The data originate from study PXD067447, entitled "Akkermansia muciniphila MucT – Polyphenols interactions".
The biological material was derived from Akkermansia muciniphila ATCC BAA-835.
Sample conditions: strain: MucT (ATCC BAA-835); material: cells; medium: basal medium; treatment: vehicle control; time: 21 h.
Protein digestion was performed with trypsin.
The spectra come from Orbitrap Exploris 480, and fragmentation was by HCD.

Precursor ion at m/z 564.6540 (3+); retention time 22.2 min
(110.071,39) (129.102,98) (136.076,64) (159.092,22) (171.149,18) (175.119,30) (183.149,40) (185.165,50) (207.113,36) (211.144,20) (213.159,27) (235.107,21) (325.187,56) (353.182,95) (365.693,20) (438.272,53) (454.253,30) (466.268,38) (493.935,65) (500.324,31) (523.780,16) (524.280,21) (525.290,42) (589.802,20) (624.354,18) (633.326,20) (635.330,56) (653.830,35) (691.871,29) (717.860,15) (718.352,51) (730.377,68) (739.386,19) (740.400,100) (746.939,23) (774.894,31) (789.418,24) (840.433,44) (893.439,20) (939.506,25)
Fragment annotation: y1 +R 175.12 | y4 +AAH 454.25 | y5 +A 525.29 | y6 +V 624.35 | y7 +D 739.39 | y8 +T 840.43 | y9 +V 939.51 | y12++ +SDK 635.33 | y13++ +I 691.87 | y14++ +P 740.40 | y14+++ 493.94 | b2 +VL 213.16 | a2 185.17 | imm H 110.07
Candidates, best first:
1. VLPISDKVTDVAAAHR	almost certain
Modifications: none; Calculated mass: 1690.9366 Da; Mass error: +2.1 ppm; Explained intensity: 37%; Bond coverage: 10 of 15; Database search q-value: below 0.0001; From protein: Threonine--tRNA ligase (thrS, B2UMJ4); Residues: 533-548; Residues whose order the peaks leave open: V1-L2, S5-K7, A13-H15